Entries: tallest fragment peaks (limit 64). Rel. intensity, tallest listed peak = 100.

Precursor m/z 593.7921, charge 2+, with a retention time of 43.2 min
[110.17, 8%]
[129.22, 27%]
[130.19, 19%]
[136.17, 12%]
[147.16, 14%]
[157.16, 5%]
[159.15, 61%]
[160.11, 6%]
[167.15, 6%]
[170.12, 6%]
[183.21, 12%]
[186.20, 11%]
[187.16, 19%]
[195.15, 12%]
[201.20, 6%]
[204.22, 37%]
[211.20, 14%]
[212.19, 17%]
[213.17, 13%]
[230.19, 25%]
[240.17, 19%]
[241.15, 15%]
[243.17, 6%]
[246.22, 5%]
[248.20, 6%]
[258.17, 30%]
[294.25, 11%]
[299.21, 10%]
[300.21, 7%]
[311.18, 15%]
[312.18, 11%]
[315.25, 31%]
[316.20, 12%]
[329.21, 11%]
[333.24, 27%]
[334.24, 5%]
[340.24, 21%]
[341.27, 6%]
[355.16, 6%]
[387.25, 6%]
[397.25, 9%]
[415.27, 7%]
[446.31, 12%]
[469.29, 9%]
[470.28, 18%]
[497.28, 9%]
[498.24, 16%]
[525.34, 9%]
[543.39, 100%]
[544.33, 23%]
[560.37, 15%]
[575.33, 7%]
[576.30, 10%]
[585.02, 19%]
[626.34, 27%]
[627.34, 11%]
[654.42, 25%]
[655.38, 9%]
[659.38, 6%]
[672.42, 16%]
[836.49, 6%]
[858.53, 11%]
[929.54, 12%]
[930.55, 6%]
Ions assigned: y5 543.39, immonium W 159.15, y2 204.22, y3-H2O 315.25, b2 258.17, y3 333.24, b5-H2O 626.34, y1-H2O 129.22, y6-H2O 654.42, a2 230.19, y5 isotope 544.33, y2-NH3 187.16, precursor-H2O^2+ 585.02, b2-H2O 240.17, y6 672.42, b4-NH3 498.24, b3-H2O 311.18, y1 147.16, y8 929.54, y4 446.31, y2-H2O 186.20, y7 858.53, b3 329.21, y5-H2O 525.34, b4-H2O 497.28, y8 isotope 930.55, b7-H2O 836.49
Candidate sequences:
1. QEAWEPLEGK - confident, 99%
Modified residues: none | Molecular formula: C53H79N13O18 | Mass error: +2.6 ppm | Bond coverage: 8 of 9 | Organism: Trypanosoma brucei

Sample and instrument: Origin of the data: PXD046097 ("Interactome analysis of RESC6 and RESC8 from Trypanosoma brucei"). The sample was prepared from Trypanosoma brucei. Conditions of this sample: strain: procyclic form 29-13; material: mitochondrial extract; extract: streptavidin pulldown of biotinylated proteins; genotype: parental (no TurboID). The digest was prepared with trypsin. Which instrument and fragmentation? Orbitrap Fusion Lumos and HCD. Expect fragment mass errors of up to 0.5 m/z.